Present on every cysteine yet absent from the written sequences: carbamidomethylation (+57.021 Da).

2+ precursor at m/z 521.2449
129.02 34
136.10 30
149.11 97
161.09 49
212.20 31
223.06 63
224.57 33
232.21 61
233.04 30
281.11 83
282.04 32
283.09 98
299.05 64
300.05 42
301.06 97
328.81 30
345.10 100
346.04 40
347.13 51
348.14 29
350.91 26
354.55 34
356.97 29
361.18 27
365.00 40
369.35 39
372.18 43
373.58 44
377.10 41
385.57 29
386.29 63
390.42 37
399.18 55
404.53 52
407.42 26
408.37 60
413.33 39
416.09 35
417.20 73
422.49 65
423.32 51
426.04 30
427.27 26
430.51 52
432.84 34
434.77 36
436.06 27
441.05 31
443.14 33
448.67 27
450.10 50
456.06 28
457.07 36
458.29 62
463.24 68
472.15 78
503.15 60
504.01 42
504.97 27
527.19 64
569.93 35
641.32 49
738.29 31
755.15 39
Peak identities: 161.09 a2, 232.21 y2, 345.10 y3, 361.18 y6-H2O++, 417.20 b4, 458.29 y4, 472.15 parent-H3PO4++, 641.32 y6-H3PO4
Possible peptides:
- TSNNS[+79.9663]LLGR | fairly confident, 90%
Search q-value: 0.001

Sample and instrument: Derived from Saccharomyces cerevisiae. The enzyme used for digestion was trypsin. Measurements were performed with Orbitrap Fusion Lumos as the instrument. Fragment tolerance: 0.5 m/z.